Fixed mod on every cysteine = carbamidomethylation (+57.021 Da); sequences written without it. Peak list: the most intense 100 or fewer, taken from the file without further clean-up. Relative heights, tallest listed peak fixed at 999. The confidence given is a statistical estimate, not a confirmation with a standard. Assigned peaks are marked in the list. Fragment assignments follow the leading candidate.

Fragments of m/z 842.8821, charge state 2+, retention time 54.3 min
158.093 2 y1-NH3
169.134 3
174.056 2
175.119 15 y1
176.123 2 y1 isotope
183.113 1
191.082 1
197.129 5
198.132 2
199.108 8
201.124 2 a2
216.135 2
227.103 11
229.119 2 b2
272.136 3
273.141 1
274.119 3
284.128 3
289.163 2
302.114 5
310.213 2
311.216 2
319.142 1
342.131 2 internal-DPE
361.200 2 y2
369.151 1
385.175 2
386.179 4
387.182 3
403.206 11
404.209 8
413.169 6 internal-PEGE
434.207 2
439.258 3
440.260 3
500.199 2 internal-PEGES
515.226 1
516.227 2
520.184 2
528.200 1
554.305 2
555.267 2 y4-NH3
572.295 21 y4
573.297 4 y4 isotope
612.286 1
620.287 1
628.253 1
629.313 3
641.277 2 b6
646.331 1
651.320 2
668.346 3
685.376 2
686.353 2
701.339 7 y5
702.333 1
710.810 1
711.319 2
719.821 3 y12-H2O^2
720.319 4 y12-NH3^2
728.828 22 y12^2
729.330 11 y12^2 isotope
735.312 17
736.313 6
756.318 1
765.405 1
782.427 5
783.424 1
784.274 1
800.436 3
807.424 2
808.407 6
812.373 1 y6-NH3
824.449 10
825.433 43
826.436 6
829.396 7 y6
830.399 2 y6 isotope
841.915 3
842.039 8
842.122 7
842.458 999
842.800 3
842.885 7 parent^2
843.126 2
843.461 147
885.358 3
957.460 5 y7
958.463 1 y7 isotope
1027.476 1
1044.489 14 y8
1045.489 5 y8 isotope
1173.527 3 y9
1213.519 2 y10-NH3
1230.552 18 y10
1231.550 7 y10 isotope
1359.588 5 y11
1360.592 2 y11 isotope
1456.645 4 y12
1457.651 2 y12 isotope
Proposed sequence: LDPEGESQQEPNWR (0.99)
Explained intensity: 12%; Cleavages seen: 11 of 13; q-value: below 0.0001; Order not fixed by the main ion series: L1-D2, P11-N12

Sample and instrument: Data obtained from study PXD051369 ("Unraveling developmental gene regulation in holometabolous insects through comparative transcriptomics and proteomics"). Sample source (organism): Bombyx mori. Conditions of this sample: material: whole animal; time: pupa, day 3 post-pupation; stage: pupa. Protease for the digest: trypsin. Tandem mass spectra were obtained on Orbitrap Exploris 480 by means of HCD fragmentation.